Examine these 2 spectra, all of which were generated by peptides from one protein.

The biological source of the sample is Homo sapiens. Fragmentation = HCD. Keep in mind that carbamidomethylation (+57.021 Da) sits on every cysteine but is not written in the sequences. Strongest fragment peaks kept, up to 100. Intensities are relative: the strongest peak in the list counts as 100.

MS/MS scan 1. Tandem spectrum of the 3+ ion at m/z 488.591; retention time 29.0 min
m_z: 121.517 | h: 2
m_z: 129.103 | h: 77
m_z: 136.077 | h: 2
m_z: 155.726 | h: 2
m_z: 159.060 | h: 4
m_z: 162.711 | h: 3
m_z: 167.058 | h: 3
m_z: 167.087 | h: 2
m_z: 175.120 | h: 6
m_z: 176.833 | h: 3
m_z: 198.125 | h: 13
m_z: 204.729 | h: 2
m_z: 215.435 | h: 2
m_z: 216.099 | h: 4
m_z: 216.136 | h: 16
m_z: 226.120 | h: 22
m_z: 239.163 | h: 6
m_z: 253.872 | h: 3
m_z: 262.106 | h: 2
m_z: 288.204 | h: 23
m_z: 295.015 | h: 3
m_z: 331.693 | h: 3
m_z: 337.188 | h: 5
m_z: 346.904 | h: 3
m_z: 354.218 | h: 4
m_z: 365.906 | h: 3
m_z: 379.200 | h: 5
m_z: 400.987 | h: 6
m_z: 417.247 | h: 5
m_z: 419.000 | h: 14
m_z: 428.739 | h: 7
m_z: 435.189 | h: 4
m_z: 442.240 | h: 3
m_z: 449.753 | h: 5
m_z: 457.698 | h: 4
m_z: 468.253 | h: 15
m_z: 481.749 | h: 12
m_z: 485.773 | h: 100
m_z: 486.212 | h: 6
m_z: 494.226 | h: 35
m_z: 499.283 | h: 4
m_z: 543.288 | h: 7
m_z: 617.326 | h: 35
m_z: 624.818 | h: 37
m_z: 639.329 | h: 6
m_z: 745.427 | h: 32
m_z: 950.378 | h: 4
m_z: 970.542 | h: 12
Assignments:
| m/z | ion |
|---|---|
| 175.120 | y1 +R |
| 288.204 | y2 +L |
| 417.247 | y3 +E |
| 617.326 | y5 +EA |
| 745.427 | y6 +K |
| 970.542 | y8 +PQ |
| 485.773 | y8++ |
| 543.288 | y9++ +D |
| 624.818 | y10++ +Y |
| 216.136 | b2 +SK |
| 379.200 | b3 +Y |
| 494.226 | b4 +D |
| 428.739 | y7-NH3++ |
| 198.125 | b2-H2O |
| 226.120 | int(PQ) |
| 354.218 | int(PQK) |
| 136.077 | Y immonium |
Top candidate: SKYDPQKEAELR 0.99

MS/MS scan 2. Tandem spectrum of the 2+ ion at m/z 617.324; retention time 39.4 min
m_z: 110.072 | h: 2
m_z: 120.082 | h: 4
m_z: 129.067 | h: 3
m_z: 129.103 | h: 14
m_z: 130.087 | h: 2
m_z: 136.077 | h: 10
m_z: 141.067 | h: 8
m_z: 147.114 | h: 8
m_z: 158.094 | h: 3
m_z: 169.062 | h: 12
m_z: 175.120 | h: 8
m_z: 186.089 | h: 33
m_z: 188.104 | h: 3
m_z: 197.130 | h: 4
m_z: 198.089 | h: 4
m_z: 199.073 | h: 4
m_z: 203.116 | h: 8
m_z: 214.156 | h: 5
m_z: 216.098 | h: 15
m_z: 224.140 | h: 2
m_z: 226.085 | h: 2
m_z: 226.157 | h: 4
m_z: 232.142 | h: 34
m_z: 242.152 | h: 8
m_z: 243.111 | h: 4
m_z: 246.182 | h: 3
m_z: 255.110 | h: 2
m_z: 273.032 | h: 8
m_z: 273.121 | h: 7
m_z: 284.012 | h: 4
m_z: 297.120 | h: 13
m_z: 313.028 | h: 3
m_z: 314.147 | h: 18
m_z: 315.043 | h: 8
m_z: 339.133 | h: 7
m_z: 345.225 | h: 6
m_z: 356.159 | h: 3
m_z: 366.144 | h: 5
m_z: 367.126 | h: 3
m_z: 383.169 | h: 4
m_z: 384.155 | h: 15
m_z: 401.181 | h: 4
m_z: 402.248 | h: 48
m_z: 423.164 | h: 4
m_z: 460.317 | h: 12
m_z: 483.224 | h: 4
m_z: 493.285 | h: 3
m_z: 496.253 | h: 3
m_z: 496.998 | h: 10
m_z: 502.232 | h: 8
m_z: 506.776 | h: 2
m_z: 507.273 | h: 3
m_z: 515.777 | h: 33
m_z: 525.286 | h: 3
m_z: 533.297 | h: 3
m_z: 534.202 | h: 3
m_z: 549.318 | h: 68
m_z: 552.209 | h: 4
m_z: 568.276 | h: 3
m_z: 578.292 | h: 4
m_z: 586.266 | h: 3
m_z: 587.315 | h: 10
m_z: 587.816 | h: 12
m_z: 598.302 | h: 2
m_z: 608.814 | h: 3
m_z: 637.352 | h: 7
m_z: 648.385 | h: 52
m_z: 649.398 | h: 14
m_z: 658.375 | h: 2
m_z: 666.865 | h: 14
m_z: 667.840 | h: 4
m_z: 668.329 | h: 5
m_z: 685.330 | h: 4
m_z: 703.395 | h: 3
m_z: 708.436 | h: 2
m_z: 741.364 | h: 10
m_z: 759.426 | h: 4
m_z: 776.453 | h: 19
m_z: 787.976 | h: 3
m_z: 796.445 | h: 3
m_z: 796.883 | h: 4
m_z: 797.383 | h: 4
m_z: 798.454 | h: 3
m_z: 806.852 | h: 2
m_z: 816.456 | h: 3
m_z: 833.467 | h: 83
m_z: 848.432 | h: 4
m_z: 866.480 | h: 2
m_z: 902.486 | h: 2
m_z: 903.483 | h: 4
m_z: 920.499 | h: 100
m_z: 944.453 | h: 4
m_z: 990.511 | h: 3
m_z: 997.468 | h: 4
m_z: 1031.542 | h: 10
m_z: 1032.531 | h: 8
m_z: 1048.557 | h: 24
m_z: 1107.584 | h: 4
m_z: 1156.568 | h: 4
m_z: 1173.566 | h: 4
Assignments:
| m/z | ion |
|---|---|
| 175.120 | y1 +R |
| 232.142 | y2 +G |
| 345.225 | y3 +L |
| 402.248 | y4 +G |
| 549.318 | y5 +F |
| 648.385 | y6 +V |
| 776.453 | y7 +Q |
| 833.467 | y8 +G |
| 920.499 | y9 +S |
| 1048.557 | y10 +Q |
| 186.089 | b2 +AN |
| 314.147 | b3 +Q |
| 401.181 | b4 +S |
| 586.266 | b6 +GQ |
| 685.330 | b7 +V |
| 759.426 | y7-NH3 |
| 902.486 | y9-H2O |
| 1031.542 | y10-NH3 |
| 515.777 | y10-H2O++ |
| 169.062 | b2-NH3 |
| 297.120 | b3-NH3 |
| 383.169 | b4-H2O |
| 384.155 | b4-NH3 |
| 158.094 | a2 |
| 608.814 | parent-NH3++ |
| 188.104 | int(QS-CO) |
| 198.089 | int(QS-H2O) |
| 216.098 | int(QS) |
| 243.111 | int(NQ) |
| 255.110 | int(QSG-H2O) |
| 273.121 | int(QSG) |
| 120.082 | F immonium |
Top candidate: ANQSGQVFGLGR 0.99

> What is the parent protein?
Calponin-2 (CNN2, Q99439).

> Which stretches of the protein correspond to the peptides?
SKYDPQKEAELR (24-35), ANQSGQVFGLGR (255-266).

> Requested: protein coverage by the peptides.
8% of the protein: 24 of 309 residues.